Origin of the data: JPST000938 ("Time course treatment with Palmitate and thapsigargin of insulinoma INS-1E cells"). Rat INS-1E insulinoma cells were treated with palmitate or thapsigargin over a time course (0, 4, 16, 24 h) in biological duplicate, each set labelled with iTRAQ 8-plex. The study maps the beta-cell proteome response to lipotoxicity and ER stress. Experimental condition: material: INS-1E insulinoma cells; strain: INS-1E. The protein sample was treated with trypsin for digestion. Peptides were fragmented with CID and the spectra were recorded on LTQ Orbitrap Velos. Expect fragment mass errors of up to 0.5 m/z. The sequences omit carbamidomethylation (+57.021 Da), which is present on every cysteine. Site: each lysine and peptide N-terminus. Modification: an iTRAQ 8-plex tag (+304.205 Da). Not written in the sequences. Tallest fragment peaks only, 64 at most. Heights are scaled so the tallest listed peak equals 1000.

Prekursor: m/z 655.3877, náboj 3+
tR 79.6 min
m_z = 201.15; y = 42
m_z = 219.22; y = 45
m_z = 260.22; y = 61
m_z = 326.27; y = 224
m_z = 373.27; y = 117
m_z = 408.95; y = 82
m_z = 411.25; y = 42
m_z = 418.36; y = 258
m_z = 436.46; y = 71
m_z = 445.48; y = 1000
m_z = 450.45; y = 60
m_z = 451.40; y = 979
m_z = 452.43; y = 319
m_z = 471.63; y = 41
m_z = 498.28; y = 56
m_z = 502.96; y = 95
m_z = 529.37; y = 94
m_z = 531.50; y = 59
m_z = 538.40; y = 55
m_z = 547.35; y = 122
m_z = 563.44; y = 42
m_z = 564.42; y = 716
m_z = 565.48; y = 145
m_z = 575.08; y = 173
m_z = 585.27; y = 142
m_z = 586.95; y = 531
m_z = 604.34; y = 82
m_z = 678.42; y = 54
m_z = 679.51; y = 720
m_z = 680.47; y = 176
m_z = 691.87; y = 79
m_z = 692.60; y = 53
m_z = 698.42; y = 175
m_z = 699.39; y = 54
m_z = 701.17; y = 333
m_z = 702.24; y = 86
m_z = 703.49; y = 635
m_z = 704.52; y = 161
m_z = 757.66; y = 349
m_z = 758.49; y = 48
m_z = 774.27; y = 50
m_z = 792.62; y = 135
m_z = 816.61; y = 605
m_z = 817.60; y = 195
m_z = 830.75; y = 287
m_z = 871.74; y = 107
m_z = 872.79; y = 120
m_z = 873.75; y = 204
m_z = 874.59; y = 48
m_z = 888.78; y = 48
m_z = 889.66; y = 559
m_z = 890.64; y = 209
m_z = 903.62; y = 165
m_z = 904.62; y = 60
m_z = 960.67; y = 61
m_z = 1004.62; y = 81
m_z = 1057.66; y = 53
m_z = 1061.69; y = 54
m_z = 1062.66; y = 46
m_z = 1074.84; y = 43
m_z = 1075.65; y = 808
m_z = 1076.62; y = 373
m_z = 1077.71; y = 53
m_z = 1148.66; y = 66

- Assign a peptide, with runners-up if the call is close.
  IEGVLSGDPLDLK (99%)

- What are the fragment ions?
  m/z 445.48: y5++
m/z 451.40: y1
m/z 1075.65: b8
m/z 679.51: y3
m/z 564.42: y2
m/z 703.49: b4
m/z 816.61: b5
m/z 889.66: y5
m/z 586.95: b9++
m/z 1076.62: b8 13C
m/z 757.66: b12++
m/z 701.17: b11++
m/z 418.36: b1
m/z 890.64: y5 13C
m/z 817.60: b5 13C
m/z 680.47: y3 13C
m/z 575.08: y8++
m/z 903.62: b6
m/z 704.52: b4 13C
m/z 565.48: y2 13C
m/z 792.62: y4
m/z 547.35: b2
m/z 502.96: y6++
m/z 529.37: b2-H2O or b8-H2O++
m/z 408.95: b5++
m/z 604.34: b3
m/z 1004.62: y6
m/z 1148.66: y8
m/z 960.67: b7
m/z 904.62: b6 13C
m/z 531.50: y7++
m/z 538.40: b8++
m/z 1061.69: y7
m/z 1057.66: b8-H2O
m/z 774.27: y12++
m/z 1062.66: y7 13C

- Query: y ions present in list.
  y1, y2, y3, y4, y5, y6, y7, y8 and y12.

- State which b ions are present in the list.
  b1, b2, b3, b4, b5, b6, b7, b8, b9, b11 and b12.

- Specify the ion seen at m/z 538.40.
  The annotation at m/z 538.40 is b8++, which stands for the first 8 residues (IEGVLSGD), charge 2+.

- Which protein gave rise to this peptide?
  Polyamine-transporting ATPase 13A3 (Atp13a3, A6JRU6, Rattus norvegicus), residues 547 to 559 (shared; other genes: 1).